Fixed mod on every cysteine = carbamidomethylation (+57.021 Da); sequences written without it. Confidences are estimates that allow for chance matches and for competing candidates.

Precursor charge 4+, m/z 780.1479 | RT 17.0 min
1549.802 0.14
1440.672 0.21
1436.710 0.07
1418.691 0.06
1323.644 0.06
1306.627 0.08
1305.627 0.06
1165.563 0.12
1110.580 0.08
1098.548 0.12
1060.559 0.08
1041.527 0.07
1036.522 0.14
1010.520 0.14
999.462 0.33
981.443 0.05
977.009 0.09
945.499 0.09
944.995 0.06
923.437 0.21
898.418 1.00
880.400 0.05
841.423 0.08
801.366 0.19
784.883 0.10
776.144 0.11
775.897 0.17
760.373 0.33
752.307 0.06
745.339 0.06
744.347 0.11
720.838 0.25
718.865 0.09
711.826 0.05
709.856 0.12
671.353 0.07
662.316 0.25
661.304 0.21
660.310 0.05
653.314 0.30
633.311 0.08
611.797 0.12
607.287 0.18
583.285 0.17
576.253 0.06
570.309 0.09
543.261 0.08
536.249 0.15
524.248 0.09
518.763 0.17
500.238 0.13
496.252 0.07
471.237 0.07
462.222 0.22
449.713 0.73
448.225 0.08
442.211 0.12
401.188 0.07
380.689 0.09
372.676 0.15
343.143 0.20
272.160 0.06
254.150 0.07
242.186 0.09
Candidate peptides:
1) ALSDHHVYLEGTLLKPNMVTPGHACTQK | 99%
Formula: C136H217N39O41S2
Share of listed intensity explained: 93%
Cleavages seen: 20 of 27
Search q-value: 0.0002
Measured neutral mass: 3116.562 Da
Marked peaks: internal-LK = 242.19, b3-H2O = 254.15, b3 = 272.16, internal-PNM = 343.14, y6 2+ = 372.68, b7 2+ = 380.69, y7 2+ = 401.19, internal-PNMV = 442.21, y8 2+ = 449.71, b8 2+ = 462.22, internal-KPNM = 471.24, a5 = 496.25, y9 2+ = 500.24, b9 2+ = 518.76, b5 = 524.25, y4 = 536.25, internal-PNMVT = 543.26, b10 2+ = 583.29, y5 = 607.29, b11 2+ = 611.80, a6 = 633.31, b12-H2O 2+ = 653.31, b6 = 661.30, b12 2+ = 662.32, b13-H2O 2+ = 709.86, y13-H2O 2+ = 711.83, b13 2+ = 718.87, y13 2+ = 720.84, y6 = 744.35, b7 = 760.37, precursor-NH3 4+ = 775.90, precursor-NH3 4+ isotope = 776.14, y14 2+ = 784.88, y7 = 801.37, y15 2+ = 841.42, y8-H2O = 880.40, y8 = 898.42, b8 = 923.44, b17 2+ = 945.00, b17 2+ isotope = 945.50, y18 2+ = 977.01, y9 = 999.46, b18 2+ = 1010.52, b9 = 1036.52, y19 2+ = 1041.53, y10 = 1098.55, b20 2+ = 1110.58, b10 = 1165.56, b12-H2O = 1305.63, b12-H2O isotope = 1306.63, b12 = 1323.64, b13-H2O = 1418.69, b13 = 1436.71, y13 = 1440.67, b14 = 1549.80

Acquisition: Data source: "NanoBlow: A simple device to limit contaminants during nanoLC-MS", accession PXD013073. The analysed material came from Mus musculus. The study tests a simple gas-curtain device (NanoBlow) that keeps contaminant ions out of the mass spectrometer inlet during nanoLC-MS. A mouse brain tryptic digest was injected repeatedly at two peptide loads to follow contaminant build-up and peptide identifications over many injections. Recorded for this sample: material: brain tryptic digest; dose: 500 ng peptide injected. Proteolytic enzyme: trypsin. Spectra were recorded on Q Exactive using HCD fragmentation.